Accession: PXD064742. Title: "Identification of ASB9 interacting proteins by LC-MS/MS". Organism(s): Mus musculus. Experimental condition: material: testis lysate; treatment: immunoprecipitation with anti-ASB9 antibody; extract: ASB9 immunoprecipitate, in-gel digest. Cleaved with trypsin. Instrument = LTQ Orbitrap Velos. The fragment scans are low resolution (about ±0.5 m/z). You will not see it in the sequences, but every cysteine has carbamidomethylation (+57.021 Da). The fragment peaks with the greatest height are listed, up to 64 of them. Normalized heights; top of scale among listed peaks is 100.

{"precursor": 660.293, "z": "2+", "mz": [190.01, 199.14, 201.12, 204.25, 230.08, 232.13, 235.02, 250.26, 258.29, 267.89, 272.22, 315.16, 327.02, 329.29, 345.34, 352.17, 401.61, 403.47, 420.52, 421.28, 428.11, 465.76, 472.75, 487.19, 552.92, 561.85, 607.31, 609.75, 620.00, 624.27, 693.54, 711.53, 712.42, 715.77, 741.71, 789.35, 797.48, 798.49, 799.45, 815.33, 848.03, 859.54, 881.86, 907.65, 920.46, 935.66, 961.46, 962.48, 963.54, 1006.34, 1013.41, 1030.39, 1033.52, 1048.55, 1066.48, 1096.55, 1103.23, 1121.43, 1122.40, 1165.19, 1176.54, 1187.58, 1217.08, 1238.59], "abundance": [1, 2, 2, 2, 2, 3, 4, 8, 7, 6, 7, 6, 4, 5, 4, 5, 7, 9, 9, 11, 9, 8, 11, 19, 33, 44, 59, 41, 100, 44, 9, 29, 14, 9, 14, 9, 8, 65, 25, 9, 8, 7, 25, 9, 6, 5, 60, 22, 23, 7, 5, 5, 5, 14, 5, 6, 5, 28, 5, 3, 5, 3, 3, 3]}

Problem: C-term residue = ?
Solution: R, that is, arginine.

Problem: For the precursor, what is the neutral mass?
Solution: Multiplying (m/z − 1.00728) by 2 gives a neutral mass of 1318.571 Da.

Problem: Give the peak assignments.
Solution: 272.22 -> y2 | 487.19 -> y4 | 624.27 -> y5 | 711.53 -> y6 | 798.49 -> y7 | 961.46 -> y8 | 1121.43 -> y9 | 609.75 -> y10^2+ | 199.14 -> b2 | 920.46 -> b8 | 1048.55 -> b9 | 607.31 -> y5-17 | 815.33 -> b7-18 | 1030.39 -> b9-18 | 712.42 -> y6 isotope | 799.45 -> y7 isotope | 962.48 -> y8 isotope | 1122.40 -> y9 isotope

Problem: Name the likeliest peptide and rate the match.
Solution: TPCYSSHSQPR
Confidence: almost certain

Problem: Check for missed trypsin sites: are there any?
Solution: No site was missed.

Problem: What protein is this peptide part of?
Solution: Junctional cadherin 5-associated protein (Jcad, Q5DTX6), residues 293 to 303.

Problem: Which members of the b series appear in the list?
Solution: b2, b8 and b9.